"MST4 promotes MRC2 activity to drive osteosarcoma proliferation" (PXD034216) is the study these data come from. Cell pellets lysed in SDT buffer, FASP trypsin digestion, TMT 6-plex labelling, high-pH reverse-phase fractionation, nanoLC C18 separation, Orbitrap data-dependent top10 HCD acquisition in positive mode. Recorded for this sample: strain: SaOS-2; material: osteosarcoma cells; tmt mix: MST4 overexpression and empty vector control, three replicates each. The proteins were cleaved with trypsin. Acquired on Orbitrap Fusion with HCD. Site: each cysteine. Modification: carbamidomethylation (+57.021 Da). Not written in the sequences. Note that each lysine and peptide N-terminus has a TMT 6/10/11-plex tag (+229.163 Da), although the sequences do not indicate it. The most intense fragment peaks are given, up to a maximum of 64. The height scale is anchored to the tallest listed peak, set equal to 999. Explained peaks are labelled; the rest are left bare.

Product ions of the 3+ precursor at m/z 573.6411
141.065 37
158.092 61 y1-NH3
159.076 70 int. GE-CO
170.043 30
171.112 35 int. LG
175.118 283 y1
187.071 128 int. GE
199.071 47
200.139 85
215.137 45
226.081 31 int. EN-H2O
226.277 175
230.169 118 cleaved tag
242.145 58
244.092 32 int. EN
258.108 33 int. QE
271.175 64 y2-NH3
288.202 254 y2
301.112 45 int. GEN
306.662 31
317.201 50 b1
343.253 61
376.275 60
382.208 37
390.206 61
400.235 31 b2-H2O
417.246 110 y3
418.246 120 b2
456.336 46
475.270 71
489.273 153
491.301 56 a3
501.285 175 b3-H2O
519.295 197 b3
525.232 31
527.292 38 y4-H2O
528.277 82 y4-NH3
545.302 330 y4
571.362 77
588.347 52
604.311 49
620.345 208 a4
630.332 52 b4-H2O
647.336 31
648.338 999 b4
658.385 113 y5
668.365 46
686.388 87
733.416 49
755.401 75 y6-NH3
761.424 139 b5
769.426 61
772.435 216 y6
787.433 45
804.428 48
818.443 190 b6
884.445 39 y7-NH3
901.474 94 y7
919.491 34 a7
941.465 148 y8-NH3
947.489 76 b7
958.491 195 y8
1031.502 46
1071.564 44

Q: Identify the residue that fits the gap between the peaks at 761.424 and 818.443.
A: The observed gap, 57.019, agrees with the residue mass of glycine (G), 57.021.

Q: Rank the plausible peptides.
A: STTELGENLQELR
Estimated probability: 0.99
Other contenders: none in contention

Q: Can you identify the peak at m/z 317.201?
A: m/z: 317.201 | Ion: b1 | Description: the first residue (S), charge 1+

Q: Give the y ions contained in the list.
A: y1, y2, y3, y4, y5, y6, y7 and y8.

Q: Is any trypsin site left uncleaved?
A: No site was missed.